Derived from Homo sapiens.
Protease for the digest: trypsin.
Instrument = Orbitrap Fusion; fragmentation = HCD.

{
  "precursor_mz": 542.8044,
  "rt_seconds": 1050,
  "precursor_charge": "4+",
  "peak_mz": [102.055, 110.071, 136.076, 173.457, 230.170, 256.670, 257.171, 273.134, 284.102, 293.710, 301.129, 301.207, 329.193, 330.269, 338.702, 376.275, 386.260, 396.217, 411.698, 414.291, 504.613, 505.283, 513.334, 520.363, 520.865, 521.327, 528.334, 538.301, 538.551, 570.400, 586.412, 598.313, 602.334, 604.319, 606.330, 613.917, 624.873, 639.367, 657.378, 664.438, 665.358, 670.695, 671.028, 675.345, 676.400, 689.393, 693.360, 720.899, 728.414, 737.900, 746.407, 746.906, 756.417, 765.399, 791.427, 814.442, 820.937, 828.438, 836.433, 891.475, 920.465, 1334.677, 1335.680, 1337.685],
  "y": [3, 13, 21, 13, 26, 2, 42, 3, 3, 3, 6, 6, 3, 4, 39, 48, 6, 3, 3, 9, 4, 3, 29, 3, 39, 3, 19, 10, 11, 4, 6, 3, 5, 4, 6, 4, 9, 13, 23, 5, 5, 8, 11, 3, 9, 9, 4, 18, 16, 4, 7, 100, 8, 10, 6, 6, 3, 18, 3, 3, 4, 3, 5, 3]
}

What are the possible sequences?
{"[+229.1629]-AINEAYK[+229.1629]EDYHK[+229.1629]": "99%"}

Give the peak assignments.
102.055 = Imm-E; 110.071 = Imm-H; 136.076 = Imm-Y; 230.170 = intact tag; 257.171 = y2++; 273.134 = internal-YH-CO; 301.129 = internal-YH; 301.207 = b1; 338.702 = y3++; 376.275 = y1; 396.217 = y4++; 414.291 = b2; 504.613 = y8+++; 513.334 = y2; 521.327 = internal-YK[+229.1629]; 528.334 = b3; 538.301 = parent-H2O++++; 538.551 = parent-NH3++++; 598.313 = b11+++; 602.334 = internal-K[+229.1629]ED; 624.873 = b7++; 639.367 = y6++; 657.378 = b4; 676.400 = y3; 689.393 = b8++; 720.899 = y7++; 728.414 = b5; 737.900 = b9-H2O++; 746.906 = b9++; 756.417 = y8++; 765.399 = internal-YK[+229.1629]ED; 791.427 = y4; 820.937 = y9++; 828.438 = b10++; 891.475 = b6; 920.465 = y5